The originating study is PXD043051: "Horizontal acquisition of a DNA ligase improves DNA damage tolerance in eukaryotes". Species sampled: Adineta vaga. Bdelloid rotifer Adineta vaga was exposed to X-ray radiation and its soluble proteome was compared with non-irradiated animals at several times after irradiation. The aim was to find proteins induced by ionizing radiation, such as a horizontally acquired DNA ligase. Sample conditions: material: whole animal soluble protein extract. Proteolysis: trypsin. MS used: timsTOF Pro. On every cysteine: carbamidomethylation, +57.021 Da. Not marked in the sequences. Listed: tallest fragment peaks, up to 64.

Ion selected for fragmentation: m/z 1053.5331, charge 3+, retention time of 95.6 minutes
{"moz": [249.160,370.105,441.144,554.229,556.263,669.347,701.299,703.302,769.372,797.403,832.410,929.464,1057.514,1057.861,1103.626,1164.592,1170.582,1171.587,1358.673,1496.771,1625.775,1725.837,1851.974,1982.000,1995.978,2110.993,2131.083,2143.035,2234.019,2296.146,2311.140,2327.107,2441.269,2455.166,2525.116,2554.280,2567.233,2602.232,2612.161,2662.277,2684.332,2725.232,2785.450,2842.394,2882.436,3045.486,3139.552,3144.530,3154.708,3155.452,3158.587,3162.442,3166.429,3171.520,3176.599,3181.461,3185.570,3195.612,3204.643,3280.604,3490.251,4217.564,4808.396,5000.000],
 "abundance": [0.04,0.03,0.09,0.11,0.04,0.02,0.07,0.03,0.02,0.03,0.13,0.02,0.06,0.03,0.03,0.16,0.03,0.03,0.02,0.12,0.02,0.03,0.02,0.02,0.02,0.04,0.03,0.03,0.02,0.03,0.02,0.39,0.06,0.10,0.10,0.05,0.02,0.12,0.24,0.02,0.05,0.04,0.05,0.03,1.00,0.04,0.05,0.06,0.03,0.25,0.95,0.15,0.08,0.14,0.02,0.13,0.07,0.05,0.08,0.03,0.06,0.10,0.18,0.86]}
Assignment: LYPTEDLPFTESGLVPDIIFNPHGFPSR
Reliability: fairly high, 90%
Other possibilities: none in contention
PTMs: none | Monoisotopic mass: 3157.5761 Da | Cleavages seen: 9 of 27 | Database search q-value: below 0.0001 | Precursor neutral mass: 3157.577 Da | Residues whose order the peaks leave open: P3-T4, E5-L7, F9-T10, E11-V15, P16-I18, I19-N21, P22-R28
Assigned peaks:
2882.44 y26
3158.59 precursor
832.41 b7
1496.77 y13
2441.27 b22-H2O
2684.33 y24
249.16 a2
3045.49 y27
556.26 int(PTEDL)
797.40 y7
1171.59 y10
1982.00 y18
929.46 b8